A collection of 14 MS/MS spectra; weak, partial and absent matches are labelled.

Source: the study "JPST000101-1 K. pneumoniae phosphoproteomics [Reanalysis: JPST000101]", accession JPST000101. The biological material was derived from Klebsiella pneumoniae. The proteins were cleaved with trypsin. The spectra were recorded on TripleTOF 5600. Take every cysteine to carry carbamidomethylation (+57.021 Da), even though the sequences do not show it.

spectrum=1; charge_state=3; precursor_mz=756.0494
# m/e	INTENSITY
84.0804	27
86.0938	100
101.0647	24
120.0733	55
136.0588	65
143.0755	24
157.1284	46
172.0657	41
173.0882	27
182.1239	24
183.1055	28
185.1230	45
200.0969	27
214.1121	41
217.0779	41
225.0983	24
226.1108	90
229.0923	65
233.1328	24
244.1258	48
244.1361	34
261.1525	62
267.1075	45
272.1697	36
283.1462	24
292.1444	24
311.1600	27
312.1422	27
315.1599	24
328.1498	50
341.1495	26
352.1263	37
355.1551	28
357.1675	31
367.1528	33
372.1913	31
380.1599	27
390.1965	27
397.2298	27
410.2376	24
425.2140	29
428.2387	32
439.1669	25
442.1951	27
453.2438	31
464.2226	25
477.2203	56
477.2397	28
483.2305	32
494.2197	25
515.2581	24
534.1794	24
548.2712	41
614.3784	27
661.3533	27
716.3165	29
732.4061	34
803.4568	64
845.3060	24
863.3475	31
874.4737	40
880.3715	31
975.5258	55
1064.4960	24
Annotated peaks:
- imm. K-NH3, 84.0804
- imm. L/I, 86.0938
- b3+, 229.0923
- y2-NH3+, 244.1258
- y2+, 261.1525
- y3-H2O+, 372.1913
- y3+, 390.1965
- SGFM(+15.99) internal, 439.1669
- y4+, 477.2397
- y5+, 548.2712
- y6+, 661.3533
- b8-NH3+, 716.3165
- y7+, 732.4061
- b9-NH3+, 863.3475
- y9+, 874.4737
- b9+, 880.3715
- y10+, 975.5258
- b11+, 1064.4960
Peptide: NGGVNSGFM(+15.99)IAQVTAAALASENK
Chance of being right: 0.90
Other candidates: none
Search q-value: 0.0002 | Residues the ladder does not order: N1-G3, V4-M9, I10-A11, Q12-V13, N22-K23

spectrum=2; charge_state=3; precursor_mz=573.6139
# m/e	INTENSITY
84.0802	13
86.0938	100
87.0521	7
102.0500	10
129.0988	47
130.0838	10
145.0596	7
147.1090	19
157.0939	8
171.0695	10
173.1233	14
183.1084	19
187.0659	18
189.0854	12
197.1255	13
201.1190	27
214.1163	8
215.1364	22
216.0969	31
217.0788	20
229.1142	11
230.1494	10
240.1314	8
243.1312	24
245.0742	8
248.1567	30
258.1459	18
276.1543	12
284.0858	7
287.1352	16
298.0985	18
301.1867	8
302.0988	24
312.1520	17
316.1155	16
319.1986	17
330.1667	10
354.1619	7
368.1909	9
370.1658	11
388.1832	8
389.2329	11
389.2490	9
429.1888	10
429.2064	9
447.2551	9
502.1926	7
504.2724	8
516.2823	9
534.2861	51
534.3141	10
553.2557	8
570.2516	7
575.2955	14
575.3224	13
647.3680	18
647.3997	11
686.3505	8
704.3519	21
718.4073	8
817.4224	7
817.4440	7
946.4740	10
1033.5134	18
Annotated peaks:
- imm. K-NH3, 84.0802
- imm. L/I, 86.0938
- y1-NH3+, 130.0838
- b3+, 214.1163
- SGA internal, 216.0969
- y2-H2O+, 230.1494
- ISG-H2O internal, 240.1314
- y2+, 248.1567
- ISG internal, 258.1459
- GED-H2O internal, 284.0858
- SGAA internal, 287.1352
- y3-H2O+, 301.1867
- GED internal, 302.0988
- y3+, 319.1986
- y5+, 447.2551
- y6-H2O+, 516.2823
- y6+, 534.2861
- b6-H2O+, 553.2557
- y7+, 647.3680
- y8+, 718.4073
Peptide: GVGEDISDGGNAISGAATK
Chance of being right: 0.90
Other candidates: none
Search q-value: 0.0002 | Residues the ladder does not order: G1-G3, E4-N11, G15-A16, T18-K19

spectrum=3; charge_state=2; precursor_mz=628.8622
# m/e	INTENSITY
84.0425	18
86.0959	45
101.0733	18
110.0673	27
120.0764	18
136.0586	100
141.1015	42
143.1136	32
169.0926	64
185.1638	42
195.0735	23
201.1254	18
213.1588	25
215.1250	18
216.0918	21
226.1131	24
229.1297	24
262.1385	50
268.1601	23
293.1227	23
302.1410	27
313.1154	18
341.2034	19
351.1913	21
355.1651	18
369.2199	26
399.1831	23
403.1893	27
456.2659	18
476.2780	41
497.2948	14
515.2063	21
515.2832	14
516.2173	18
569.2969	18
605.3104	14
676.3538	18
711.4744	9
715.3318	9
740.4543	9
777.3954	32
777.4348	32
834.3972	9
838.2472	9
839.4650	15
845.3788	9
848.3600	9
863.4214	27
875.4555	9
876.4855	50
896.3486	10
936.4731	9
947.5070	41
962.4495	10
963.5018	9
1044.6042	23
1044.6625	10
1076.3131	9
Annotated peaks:
- imm. L/I, 86.0959
- a2+, 185.1638
- b2+, 213.1588
- y2+, 262.1385
- y5+, 605.3104
- y6+, 676.3538
- y7+, 777.3954
- y9+, 947.5070
Peptide: IVPAVTAETLDK
Chance of being right: 0.99
Other candidates: none
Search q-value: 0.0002 | Residues the ladder does not order: I1-V2, A4-V5, E8-L10, D11-K12

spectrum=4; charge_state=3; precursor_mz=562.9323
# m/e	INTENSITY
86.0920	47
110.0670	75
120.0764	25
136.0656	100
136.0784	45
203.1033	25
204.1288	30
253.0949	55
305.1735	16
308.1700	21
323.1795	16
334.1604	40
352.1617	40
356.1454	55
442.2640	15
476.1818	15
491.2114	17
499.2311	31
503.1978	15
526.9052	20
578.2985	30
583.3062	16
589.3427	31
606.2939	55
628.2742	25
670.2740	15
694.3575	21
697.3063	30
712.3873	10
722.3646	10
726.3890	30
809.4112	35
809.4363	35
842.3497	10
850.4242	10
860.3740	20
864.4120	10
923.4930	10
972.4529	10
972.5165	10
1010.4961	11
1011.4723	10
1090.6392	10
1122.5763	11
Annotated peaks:
- imm. Y, 136.0784
- b2+, 253.0949
- LHG internal, 308.1700
- b3+, 352.1617
- PEE internal, 356.1454
- DVFE internal, 491.2114
- b4+, 499.2311
- PEELH internal, 606.2939
- b5+, 628.2742
- y6-H2O+, 694.3575
- y7+, 809.4112
Peptide: HDVFESYPEELHGK
Chance of being right: 0.90
Other candidates: none
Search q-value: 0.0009 | Residues the ladder does not order: H1-D2, S6-Y7, P8-K14

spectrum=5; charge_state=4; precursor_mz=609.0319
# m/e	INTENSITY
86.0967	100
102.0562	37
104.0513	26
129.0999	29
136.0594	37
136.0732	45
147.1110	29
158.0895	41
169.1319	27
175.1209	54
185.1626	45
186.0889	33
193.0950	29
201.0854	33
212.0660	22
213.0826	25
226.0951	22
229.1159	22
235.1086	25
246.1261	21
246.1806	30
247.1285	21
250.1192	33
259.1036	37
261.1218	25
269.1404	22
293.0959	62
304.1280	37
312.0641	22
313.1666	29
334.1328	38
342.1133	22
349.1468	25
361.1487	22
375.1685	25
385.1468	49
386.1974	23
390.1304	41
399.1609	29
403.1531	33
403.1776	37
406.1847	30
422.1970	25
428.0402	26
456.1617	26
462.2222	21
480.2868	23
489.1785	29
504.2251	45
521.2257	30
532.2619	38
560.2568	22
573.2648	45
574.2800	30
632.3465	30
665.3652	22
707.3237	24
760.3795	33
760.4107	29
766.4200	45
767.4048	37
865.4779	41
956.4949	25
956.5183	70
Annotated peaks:
- imm. L/I, 86.0967
- imm. E, 102.0562
- imm. M, 104.0513
- imm. Y, 136.0732
- y1+, 147.1110
- a2+, 158.0895
- b2+, 186.0889
- y2+, 246.1806
- y4+, 480.2868
- y6+, 665.3652
- y7+, 766.4200
- y8+, 865.4779
Peptide: NAGYTVDGGMAEECIVTANYAVK
Chance of being right: 0.90
Other candidates: none
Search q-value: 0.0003 | Residues the ladder does not order: N1-A2, G3-I15, A18-N19, Y20-A21

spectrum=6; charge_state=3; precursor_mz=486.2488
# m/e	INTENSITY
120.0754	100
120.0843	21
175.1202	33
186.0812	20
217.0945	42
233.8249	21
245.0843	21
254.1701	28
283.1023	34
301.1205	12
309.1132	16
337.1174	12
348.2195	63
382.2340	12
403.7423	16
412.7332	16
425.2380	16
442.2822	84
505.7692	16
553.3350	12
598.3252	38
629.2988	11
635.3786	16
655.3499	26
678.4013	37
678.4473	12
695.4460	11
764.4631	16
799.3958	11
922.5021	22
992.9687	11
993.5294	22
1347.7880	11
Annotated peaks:
- y1+, 175.1202
- y6++, 348.2195
- y7-H2O++, 403.7423
- y7++, 412.7332
- y4+, 442.2822
- y9++, 505.7692
- y6-NH3+, 678.4013
- y9-NH3+, 993.5294
Peptide: FNGQADEPRPGLR
Chance of being right: 0.90
Other candidates: none
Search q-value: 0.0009 | Residues the ladder does not order: F1-Q4, A5-D6, P8-R9, P10-L12

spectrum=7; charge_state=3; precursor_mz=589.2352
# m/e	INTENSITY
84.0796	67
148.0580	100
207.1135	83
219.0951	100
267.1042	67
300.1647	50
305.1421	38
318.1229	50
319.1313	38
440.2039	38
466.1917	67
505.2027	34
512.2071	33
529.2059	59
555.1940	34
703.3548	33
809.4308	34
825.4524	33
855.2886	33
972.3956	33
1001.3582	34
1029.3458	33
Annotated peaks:
- y1+, 148.0580
- y2+, 219.0951
- QHEC internal, 555.1940
- a9+, 1001.3582
- b9+, 1029.3458
Peptide: AQHECGCGESFGVQAE
Chance of being right: 0.60
Other candidates: none

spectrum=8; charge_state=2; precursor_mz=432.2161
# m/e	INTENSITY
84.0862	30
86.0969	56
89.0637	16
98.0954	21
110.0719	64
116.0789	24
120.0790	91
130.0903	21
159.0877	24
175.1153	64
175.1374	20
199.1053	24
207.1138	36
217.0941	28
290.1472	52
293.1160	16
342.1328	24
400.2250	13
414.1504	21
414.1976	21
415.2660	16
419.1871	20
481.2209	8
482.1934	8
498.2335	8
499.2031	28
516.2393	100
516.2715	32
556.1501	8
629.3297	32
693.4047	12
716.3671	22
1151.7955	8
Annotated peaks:
- imm. L/I, 86.0969
- imm. F, 120.0790
- a2+, 207.1138
- b2-H2O+, 217.0941
- y2+, 290.1472
- PED internal, 342.1328
- y3+, 419.1871
- y4-H2O+, 498.2335
- y4+, 516.2393
- y5+, 629.3297
- y6+, 716.3671
Peptide: FSIPEDR
Chance of being right: 0.99
Other candidates: none
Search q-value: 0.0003 | Residues the ladder does not order: D6-R7

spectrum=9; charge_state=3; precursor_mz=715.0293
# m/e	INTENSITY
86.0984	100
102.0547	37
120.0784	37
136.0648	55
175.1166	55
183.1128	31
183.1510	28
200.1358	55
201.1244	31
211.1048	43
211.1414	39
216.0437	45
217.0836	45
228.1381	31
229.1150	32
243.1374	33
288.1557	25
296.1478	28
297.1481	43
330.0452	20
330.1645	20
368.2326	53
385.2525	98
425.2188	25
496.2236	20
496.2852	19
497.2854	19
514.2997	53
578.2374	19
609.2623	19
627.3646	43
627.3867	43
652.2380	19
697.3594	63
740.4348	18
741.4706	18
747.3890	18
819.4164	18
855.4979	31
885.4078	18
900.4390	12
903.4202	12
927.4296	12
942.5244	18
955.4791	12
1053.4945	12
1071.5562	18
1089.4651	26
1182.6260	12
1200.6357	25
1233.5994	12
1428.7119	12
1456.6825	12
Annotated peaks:
- imm. L/I, 86.0984
- imm. E, 102.0547
- y1+, 175.1166
- LS-H2O internal, 183.1128
- a2+, 200.1358
- LS internal, 201.1244
- b2-NH3+, 211.1048
- ES internal, 217.0836
- b2+, 228.1381
- SLE internal, 330.1645
- y3-NH3+, 368.2326
- y3+, 385.2525
- y4-H2O+, 496.2852
- y4+, 514.2997
- y5+, 627.3867
- b7-H2O+, 697.3594
- y7+, 855.4979
- y8+, 942.5244
- y9+, 1071.5562
- y12+, 1428.7119
Peptide: NLSLESAIDEESDLLEPLR
Chance of being right: 0.99
Other candidates: none
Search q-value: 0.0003 | Residues the ladder does not order: N1-L2, S3-A7, I8-E10, D13-L14, P17-L18

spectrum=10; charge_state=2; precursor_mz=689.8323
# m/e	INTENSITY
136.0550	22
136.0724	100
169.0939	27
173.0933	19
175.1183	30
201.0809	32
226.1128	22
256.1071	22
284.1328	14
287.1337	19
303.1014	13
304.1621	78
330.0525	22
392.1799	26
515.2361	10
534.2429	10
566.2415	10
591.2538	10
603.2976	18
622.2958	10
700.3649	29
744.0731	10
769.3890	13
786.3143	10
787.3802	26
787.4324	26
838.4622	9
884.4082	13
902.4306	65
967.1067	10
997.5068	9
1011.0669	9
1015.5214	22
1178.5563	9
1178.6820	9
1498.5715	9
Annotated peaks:
- a2+, 173.0933
- y1+, 175.1183
- y2-NH3+, 287.1337
- y2+, 304.1621
- YLD internal, 392.1799
- y4-NH3+, 515.2361
- y5+, 603.2976
- y6+, 700.3649
- y7-H2O+, 769.3890
- y7+, 787.3802
- y8-H2O+, 884.4082
- y8+, 902.4306
- y9-H2O+, 997.5068
- y9+, 1015.5214
- y10+, 1178.5563
Peptide: AEYLDSPAIDER
Chance of being right: 0.99
Other candidates: none
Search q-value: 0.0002 | Residues the ladder does not order: A1-E2, A8-D10

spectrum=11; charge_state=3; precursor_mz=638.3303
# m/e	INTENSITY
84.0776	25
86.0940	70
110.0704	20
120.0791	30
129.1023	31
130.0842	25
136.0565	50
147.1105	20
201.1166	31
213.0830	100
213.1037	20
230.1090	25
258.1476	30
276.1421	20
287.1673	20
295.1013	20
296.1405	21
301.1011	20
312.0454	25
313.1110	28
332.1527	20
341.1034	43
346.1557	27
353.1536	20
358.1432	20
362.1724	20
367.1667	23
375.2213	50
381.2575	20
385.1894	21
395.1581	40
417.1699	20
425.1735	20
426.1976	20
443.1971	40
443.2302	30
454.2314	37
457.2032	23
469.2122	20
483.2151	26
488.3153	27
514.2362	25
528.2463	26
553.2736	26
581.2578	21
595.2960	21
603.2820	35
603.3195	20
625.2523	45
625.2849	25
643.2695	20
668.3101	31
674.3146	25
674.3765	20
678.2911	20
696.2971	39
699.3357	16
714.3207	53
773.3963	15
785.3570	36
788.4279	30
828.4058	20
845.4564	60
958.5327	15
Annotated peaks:
- imm. L/I, 86.0940
- imm. F, 120.0791
- y1-H2O+, 129.1023
- y1-NH3+, 130.0842
- y1+, 147.1105
- y2-H2O+, 258.1476
- a4+, 367.1667
- y3+, 375.2213
- b4+, 395.1581
- y4+, 488.3153
- PDFTAA internal, 603.2820
- b6-H2O+, 625.2523
- b6+, 643.2695
- y6+, 674.3765
- b7-H2O+, 696.2971
- b7+, 714.3207
- b8+, 785.3570
- y7+, 788.4279
- y8-NH3+, 828.4058
- y8+, 845.4564
- y9+, 958.5327
Peptide: (-17.03)-QAPDFTAAAVLGNGEIVEK
Chance of being right: 0.99
Other candidates: none
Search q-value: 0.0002 | Residues the ladder does not order: Q1-D4, F5-T6, A9-V10, G14-E15, V17-E18

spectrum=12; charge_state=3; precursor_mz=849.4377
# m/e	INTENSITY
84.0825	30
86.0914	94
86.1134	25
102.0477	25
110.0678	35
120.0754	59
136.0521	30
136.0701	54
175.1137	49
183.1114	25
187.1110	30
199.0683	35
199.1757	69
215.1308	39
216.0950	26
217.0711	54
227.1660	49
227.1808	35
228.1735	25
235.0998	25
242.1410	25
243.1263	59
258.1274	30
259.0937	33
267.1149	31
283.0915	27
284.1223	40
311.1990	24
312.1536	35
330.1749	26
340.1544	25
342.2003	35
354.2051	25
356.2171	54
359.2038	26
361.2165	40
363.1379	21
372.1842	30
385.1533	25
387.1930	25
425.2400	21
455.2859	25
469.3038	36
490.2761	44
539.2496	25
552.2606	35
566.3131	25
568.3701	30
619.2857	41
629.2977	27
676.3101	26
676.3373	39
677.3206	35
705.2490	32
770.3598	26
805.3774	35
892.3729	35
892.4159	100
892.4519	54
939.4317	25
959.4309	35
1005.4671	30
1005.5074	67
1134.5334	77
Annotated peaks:
- b3+, 356.2171
- y3+, 361.2165
- b4+, 469.3038
- b5+, 568.3701
- y6+, 676.3373
- y7+, 805.3774
- y8+, 892.4159
- y9+, 1005.4671
- y10+, 1134.5334
Peptide: LIELVEESGISELEISEGEESVR
Chance of being right: 0.90
Other candidates: none
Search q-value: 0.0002 | Residues the ladder does not order: L1-E3, E6-L13, G18-E20, S21-R23

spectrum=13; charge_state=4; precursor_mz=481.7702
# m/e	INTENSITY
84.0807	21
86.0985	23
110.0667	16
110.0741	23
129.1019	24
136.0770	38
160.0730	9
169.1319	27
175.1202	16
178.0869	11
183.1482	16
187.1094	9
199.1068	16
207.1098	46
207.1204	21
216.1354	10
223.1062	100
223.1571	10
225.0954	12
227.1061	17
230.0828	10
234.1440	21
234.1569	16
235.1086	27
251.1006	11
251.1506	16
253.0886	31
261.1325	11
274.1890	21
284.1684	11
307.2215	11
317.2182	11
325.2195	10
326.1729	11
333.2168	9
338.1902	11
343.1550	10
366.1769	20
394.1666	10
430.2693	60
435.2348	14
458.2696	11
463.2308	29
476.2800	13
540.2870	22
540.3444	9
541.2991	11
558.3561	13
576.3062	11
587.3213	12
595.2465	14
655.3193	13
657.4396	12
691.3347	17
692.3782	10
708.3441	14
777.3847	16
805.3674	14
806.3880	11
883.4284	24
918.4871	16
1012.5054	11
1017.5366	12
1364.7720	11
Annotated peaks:
- imm. K-NH3, 84.0807
- imm. L/I, 86.0985
- imm. H, 110.0741
- y1-H2O+, 129.1019
- imm. Y, 136.0770
- b2+, 187.1094
- y4-NH3++, 207.1204
- y2-H2O+, 216.1354
- y2+, 234.1440
- PID internal, 326.1729
- y3+, 333.2168
- y4+, 430.2693
- PIDH internal, 463.2308
- y5-H2O+, 540.3444
- y5+, 558.3561
- y6+, 657.4396
- y12+, 1364.7720
Peptide: VSYPIDHIDNIVKPVSK
Chance of being right: 0.90
Other candidates: none
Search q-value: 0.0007 | Residues the ladder does not order: V1-S2, Y3-I5, D6-I11, S16-K17

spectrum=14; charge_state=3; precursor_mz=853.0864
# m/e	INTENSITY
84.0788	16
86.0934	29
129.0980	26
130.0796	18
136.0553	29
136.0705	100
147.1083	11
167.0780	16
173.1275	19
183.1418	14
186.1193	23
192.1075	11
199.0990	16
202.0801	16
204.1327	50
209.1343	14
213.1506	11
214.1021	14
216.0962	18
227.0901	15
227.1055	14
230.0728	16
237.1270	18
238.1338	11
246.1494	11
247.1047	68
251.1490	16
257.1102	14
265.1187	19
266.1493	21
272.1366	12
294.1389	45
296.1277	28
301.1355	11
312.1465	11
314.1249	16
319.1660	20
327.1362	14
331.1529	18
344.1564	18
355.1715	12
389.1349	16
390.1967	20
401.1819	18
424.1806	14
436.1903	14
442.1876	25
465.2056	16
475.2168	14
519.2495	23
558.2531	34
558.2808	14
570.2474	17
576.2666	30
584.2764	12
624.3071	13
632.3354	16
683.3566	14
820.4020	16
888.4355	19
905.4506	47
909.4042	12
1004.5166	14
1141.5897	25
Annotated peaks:
- y2+, 204.1327
- y3+, 319.1660
- y4+, 390.1967
- b4+, 475.2168
- y5+, 519.2495
- b5-H2O+, 558.2531
- b5+, 576.2666
- y6+, 632.3354
- y12-NH3++, 683.3566
- y8-NH3+, 888.4355
- y8+, 905.4506
- y9+, 1004.5166
- y10+, 1141.5897
Peptide: (-17.03)-QTVYTASPESQQIHVWSLEADGK
Chance of being right: 0.90
Other candidates: none
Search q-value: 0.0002 | Residues the ladder does not order: Q1-Y4, A6-I13, W16-S17, G22-K23